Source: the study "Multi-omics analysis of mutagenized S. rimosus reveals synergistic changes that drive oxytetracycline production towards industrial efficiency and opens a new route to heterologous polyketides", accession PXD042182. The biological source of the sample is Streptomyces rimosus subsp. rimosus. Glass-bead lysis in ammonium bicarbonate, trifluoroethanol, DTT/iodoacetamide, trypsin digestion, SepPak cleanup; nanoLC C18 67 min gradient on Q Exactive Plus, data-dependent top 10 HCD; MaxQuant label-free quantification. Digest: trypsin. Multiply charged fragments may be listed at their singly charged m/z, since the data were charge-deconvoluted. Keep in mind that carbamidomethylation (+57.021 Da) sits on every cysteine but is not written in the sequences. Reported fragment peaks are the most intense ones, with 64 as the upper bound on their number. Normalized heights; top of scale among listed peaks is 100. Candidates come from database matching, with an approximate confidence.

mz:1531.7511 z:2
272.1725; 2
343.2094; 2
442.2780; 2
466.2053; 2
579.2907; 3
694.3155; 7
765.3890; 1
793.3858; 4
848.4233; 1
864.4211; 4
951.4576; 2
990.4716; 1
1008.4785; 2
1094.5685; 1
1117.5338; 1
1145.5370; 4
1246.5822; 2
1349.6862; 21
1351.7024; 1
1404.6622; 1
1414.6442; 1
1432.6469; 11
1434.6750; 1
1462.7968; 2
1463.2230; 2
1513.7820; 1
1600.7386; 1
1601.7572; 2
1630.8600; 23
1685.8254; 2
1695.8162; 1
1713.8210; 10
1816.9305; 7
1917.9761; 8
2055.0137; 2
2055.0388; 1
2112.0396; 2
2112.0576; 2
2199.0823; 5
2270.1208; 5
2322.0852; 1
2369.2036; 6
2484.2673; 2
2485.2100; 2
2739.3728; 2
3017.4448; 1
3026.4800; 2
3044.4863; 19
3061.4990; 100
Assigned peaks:
y2: 272.1725
y3: 343.2094
y4: 442.2780
b5: 466.2053
b6: 579.2907
b7: 694.3155
a8: 765.3890
b8: 793.3858
y7: 848.4233
b9: 864.4211
b10: 951.4576
b11-H2O: 990.4716
b11: 1008.4785
y9: 1094.5685
a12: 1117.5338
b12: 1145.5370
b13: 1246.5822
y12: 1349.6862
b15-H2O: 1414.6442
b15: 1432.6469
y29++: 1463.2230
b17: 1600.7386
y15: 1630.8600
a18: 1685.8254
b18-H2O: 1695.8162
b18: 1713.8210
y17: 1816.9305
y18: 1917.9761
y19: 2055.0388
y20: 2112.0576
y21: 2199.0823
y22: 2270.1208
y23: 2369.2036
y27: 2739.3728
Putative peptide: HGEAAIDVASGHTGEPALPGTFVNYEVAPR
Assignment confidence: 99%
Calculated mass: 3061.4894 Da; Matched intensity: 52%; Backbone bonds with an ion: 19 of 29; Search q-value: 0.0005; Taxon: Streptomyces rimosus; Residues whose order the peaks leave open: G2-E3, G14-E15, P16-A17, P19-T21, F22-V23, N24-E26, P29-R30